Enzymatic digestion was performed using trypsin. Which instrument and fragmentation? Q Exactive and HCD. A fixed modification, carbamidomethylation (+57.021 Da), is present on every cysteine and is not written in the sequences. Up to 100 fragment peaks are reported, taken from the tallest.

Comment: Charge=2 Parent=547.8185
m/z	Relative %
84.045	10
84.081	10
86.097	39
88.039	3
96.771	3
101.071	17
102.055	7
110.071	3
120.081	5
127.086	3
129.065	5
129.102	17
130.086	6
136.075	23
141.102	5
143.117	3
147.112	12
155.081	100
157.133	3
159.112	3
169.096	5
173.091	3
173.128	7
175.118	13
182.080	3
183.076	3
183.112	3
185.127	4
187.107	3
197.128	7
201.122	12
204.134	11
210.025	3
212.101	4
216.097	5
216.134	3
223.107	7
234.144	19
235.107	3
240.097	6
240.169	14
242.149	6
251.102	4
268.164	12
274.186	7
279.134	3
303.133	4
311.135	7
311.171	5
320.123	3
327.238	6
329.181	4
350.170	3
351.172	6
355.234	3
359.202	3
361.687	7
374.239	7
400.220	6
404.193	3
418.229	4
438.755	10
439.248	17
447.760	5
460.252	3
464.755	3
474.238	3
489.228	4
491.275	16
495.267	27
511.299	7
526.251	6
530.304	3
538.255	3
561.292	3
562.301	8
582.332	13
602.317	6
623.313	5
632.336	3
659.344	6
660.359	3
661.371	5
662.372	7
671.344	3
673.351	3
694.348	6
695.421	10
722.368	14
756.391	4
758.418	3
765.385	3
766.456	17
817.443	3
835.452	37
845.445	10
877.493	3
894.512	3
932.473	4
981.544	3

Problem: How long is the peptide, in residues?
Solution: Length: 11 residues.

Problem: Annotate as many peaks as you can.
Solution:
147.112  y1 +K
204.134  y2 +G
374.239  y4 +GI
511.299  y5 +H
582.332  y6 +A
695.421  y7 +I
766.456  y8 +A
894.512  y9 +Q
447.760  y9^2
981.544  y10 +S
491.275  y10^2
201.122  b2 +IS
329.181  b3 +Q
400.220  b4 +A
129.102  y1-18
130.086  y1-17
187.107  y2-17
877.493  y9-17
439.248  y9-17^2
183.112  b2-18
311.171  b3-18
173.128  a2
84.045  imm. Q-17
84.081  imm. K-17
86.097  imm. L/I
101.071  imm. Q
110.071  imm. H

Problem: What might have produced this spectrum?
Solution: ISQAIAHGIGK, probability 85% / LSQAIAHGIGK, probability 10%
These differ only by I and L, which have the same mass.